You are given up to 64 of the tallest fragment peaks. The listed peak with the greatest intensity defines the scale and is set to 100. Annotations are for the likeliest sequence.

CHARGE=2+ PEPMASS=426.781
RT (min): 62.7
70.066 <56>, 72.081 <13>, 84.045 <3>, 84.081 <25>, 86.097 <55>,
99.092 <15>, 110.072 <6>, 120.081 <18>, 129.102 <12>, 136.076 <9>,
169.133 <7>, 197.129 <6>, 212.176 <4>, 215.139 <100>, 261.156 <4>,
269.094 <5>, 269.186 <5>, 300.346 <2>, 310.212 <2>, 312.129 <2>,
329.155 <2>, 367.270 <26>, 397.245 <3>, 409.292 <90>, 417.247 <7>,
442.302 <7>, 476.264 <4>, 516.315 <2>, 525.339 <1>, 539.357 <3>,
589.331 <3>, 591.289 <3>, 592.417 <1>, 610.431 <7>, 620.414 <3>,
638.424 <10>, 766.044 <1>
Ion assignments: y2 +PV at 215.139 | b4 at 442.302 | b5 +P at 539.357 | b6 +V at 638.424 | y2-H2O at 197.129 | b6-H2O at 620.414 | a6 at 610.431 | int LPV at 310.212 | int SLPV at 397.245 | Imm-P at 70.066 | Imm-V at 72.081 | Imm-K-NH3 at 84.081 | Imm-L/I at 86.097
Putative peptide: KLSLPVPV
How sure: 90%
Chemical formula: C41H73N9O10
Theoretical neutral mass: 851.5480 Da
Bonds covered: 3 of 7
Residues whose order the peaks leave open: K1-L4, P7-V8

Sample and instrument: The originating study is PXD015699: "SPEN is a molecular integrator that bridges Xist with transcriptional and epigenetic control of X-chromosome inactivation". The sample was taken from Mus musculus. Recorded for this sample: material: nuclear extract; extract: GFP-trap immunoprecipitate. Digestion: trypsin. Mass spectrometer: Q Exactive HF-X. Fragmentation method: HCD.